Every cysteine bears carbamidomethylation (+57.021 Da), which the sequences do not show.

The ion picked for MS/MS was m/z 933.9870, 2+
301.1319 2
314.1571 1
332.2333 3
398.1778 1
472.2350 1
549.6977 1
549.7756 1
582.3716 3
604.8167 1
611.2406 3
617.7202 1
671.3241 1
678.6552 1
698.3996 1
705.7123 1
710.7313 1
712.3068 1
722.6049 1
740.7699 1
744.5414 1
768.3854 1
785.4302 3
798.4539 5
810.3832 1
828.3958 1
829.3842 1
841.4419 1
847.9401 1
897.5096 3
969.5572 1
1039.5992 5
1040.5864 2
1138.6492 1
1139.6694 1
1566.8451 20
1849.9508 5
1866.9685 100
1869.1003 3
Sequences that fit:
  WNPTETVAAVTDLHGKK | 0.99
Modifications: none; Precursor error: -2.2 ppm; Intensity explained: 27%; Protein match: TonB-dependent receptor (CCNA_00028, A0A0H3C5S7); Taxon: Caulobacter vibrioides; Order not shown by the fragments: W1-N2, T4-T6, T11-D12, L13-H14, G15-K17
Ion assignments: {"301.1319": "b2", "332.2333": "y3", "398.1778": "b3", "582.3716": "y5", "611.2406": "b5-NH3", "712.3068": "b6-NH3", "768.3854": "b14++", "798.4539": "y7", "810.3832": "b7-H2O", "828.3958": "b7", "897.5096": "y8", "1039.5992": "y10", "1138.6492": "y11", "1566.8451": "y15"}

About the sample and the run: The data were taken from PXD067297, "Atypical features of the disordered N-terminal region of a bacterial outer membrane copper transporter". Biological source: Caulobacter vibrioides NA1000. Conditions of this sample: strain: NA1000; medium: PYE. Proteolysis was carried out with trypsin. Spectra were acquired on timsTOF Pro.